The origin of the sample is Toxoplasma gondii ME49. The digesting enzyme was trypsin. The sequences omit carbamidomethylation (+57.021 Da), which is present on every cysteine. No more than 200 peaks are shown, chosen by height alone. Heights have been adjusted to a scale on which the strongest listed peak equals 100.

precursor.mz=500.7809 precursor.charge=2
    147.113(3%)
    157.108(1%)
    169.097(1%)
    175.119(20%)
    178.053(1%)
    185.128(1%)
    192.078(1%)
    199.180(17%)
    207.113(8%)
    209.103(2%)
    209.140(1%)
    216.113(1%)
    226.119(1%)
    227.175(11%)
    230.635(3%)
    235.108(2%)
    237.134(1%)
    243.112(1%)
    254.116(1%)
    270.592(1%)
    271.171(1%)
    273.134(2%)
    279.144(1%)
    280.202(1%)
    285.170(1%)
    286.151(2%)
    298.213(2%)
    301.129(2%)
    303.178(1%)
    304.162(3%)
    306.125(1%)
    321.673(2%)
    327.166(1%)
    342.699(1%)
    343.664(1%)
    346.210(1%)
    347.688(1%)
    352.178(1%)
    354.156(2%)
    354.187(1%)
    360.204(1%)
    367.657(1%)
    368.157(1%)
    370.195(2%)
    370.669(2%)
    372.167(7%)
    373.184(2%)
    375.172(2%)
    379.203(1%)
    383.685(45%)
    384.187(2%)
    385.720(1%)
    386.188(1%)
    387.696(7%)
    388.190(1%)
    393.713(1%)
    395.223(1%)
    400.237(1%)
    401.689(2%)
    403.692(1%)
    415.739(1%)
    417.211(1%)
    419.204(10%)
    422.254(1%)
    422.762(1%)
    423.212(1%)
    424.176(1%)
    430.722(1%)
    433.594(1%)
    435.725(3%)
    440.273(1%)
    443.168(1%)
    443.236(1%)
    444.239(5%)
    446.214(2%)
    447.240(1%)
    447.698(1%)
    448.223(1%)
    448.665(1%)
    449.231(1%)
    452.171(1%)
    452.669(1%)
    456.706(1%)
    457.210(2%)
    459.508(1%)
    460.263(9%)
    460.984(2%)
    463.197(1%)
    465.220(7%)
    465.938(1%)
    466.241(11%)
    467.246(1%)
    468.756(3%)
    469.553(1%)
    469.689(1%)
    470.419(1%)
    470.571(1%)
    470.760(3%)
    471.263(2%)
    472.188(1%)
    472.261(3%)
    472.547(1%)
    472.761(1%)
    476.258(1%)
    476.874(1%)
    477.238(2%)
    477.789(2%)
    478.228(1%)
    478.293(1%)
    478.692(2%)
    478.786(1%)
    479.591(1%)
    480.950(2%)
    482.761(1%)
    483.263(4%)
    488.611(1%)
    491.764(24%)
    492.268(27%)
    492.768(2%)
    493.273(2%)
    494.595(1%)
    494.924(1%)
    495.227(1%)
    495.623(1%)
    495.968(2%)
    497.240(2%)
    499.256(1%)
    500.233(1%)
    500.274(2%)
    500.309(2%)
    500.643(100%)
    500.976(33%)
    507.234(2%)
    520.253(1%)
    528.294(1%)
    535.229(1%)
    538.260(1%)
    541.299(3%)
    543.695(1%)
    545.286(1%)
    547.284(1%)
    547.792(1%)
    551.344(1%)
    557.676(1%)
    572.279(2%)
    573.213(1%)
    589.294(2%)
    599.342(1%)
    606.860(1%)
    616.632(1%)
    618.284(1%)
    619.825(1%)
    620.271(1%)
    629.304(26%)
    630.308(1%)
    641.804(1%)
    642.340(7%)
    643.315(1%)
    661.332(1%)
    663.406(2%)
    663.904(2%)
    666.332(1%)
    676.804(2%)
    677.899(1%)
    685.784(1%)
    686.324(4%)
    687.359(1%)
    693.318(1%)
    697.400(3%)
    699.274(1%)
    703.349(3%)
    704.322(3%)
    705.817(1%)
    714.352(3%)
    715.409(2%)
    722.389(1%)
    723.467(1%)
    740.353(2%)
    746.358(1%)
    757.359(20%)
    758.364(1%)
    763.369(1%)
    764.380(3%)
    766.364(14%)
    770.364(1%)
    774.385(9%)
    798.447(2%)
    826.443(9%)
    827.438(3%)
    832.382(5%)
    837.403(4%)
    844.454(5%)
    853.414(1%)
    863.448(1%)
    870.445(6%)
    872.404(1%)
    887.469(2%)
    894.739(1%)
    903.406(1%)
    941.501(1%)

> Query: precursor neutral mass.
M = (m/z − 1.00728) × 2 = 999.547 Da.

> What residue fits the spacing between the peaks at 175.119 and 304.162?
For a gap of 129.043, the match is glutamate (E), with residue mass 129.043.

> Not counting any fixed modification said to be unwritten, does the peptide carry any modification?
None.

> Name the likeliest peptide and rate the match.
LLANERER, probability 0.99

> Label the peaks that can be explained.
157.108 -> y1-H2O, 175.119 -> y1, 199.180 -> a2, 227.175 -> b2, 280.202 -> b3-H2O, 286.151 -> y2-H2O, 298.213 -> b3, 304.162 -> y2, 343.664 -> y5-NH3^2+, 352.178 -> y5^2+, 387.696 -> y6^2+, 435.725 -> y7-NH3^2+, 443.236 -> y3-NH3, 444.239 -> y7^2+, 460.263 -> y3, 492.268 -> precursor-NH3^2+, 492.768 -> precursor-NH3^2+ isotope, 541.299 -> b5, 572.279 -> y4-NH3, 686.324 -> y5-NH3, 697.400 -> b6, 703.349 -> y5, 757.359 -> y6-NH3, 758.364 -> y6-NH3 isotope, 774.385 -> y6, 798.447 -> a7, 826.443 -> b7, 870.445 -> y7-NH3, 887.469 -> y7

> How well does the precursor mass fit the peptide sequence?
The deviation from the calculated m/z of 500.7803 is +1.1 ppm.

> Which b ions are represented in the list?
b2, b3, b5, b6 and b7.

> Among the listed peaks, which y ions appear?
y1, y2, y3, y5, y6 and y7.

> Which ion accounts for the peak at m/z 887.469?
For m/z 887.469, the assignment is y7: the last 7 residues (LANERER), charge 1+.